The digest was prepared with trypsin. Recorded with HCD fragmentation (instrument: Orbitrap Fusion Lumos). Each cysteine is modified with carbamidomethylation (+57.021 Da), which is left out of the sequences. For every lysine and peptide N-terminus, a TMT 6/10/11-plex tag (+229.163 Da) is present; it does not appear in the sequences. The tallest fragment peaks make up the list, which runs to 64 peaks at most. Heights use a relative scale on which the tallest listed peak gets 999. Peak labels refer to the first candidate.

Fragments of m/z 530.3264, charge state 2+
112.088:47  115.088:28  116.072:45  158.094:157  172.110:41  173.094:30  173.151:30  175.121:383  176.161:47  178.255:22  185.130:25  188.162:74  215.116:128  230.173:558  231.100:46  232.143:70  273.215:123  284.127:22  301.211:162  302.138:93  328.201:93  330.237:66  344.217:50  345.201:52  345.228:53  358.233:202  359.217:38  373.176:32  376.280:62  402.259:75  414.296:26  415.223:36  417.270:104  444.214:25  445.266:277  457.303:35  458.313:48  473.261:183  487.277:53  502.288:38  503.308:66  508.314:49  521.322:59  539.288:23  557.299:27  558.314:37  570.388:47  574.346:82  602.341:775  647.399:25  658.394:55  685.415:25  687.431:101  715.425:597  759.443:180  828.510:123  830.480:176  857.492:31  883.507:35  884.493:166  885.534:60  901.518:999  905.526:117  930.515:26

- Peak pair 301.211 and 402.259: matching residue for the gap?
  A residue mass of 101.048, that of threonine (T), matches the observed gap of 101.048.

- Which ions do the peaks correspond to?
  m/z 175.121: y1 +R
m/z 232.143: y2 +G
m/z 345.228: y3 +L
m/z 458.313: y4 +L
m/z 658.394: y6 +EA
m/z 759.443: y7 +T
m/z 301.211: b1 +A
m/z 402.259: b2 +T
m/z 602.341: b4 +EA
m/z 715.425: b5 +L
m/z 828.510: b6 +L
m/z 885.534: b7 +G
m/z 158.094: y1-NH3
m/z 215.116: y2-NH3
m/z 328.201: y3-NH3
m/z 273.215: a1
m/z 503.308: a3
m/z 574.346: a4
m/z 687.431: a5
m/z 521.322: parent-H2O++
m/z 185.130: int. AL
m/z 231.100: int. TE
m/z 284.127: int. TEA-H2O
m/z 302.138: int. TEA
m/z 415.223: int. TEAL
m/z 112.088: R-NH3 immonium
m/z 230.173: tag ion

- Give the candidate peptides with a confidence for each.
  ATEALLGR 99%

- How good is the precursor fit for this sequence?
  By calculation the m/z is 530.3216, which means an error of +9.0 ppm.